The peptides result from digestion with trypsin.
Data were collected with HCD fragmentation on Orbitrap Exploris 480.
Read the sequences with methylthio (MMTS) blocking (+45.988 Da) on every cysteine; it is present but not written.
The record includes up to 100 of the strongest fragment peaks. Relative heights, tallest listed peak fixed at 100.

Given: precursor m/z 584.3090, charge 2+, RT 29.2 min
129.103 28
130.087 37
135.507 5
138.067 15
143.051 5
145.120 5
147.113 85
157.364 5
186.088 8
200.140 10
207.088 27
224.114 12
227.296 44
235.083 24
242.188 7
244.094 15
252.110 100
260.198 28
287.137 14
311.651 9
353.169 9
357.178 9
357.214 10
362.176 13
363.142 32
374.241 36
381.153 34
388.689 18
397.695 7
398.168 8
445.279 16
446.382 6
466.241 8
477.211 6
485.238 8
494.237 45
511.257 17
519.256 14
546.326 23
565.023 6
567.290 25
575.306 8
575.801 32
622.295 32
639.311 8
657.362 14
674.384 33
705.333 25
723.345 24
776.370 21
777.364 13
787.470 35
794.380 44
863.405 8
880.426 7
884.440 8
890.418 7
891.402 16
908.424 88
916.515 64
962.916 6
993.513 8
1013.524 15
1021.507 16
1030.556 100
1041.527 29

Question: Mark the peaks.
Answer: 147.113 = y1; 260.198 = y2; 374.241 = y3; 445.279 = y4; 546.326 = y5; 674.384 = y6; 787.470 = y7; 916.515 = y8; 1030.556 = y9; 252.110 = b2; 381.153 = b3; 494.237 = b4; 622.295 = b5; 311.651 = b5++; 723.345 = b6; 362.176 = b6++; 794.380 = b7; 397.695 = b7++; 908.424 = b8; 1021.507 = b9; 511.257 = b9++; 129.103 = y1-H2O; 130.087 = y1-NH3; 242.188 = y2-H2O; 357.214 = y3-NH3; 657.362 = y6-NH3; 1013.524 = y9-NH3; 235.083 = b2-NH3; 363.142 = b3-H2O; 477.211 = b4-NH3; 705.333 = b6-H2O; 353.169 = b6-H2O++; 776.370 = b7-H2O; 388.689 = b7-H2O++; 890.418 = b8-H2O; 891.402 = b8-NH3; 224.114 = a2; 466.241 = a4; 880.426 = a8; 993.513 = a9; 575.306 = precursor-H2O++; 575.801 = precursor-NH3++; 186.088 = int. AN; 244.094 = int. NE; 287.137 = int. TAN; 357.178 = int. NEI; 485.238 = int. NEIQ

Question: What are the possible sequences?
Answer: HNEIQTANIK 99%

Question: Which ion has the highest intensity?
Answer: The ion b2 gives the peak at m/z 252.110; it corresponds to the first 2 residues (HN), charge 1+.

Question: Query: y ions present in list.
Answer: y1, y2, y3, y4, y5, y6, y7, y8 and y9.

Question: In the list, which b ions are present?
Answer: b2, b3, b4, b5, b6, b7, b8 and b9.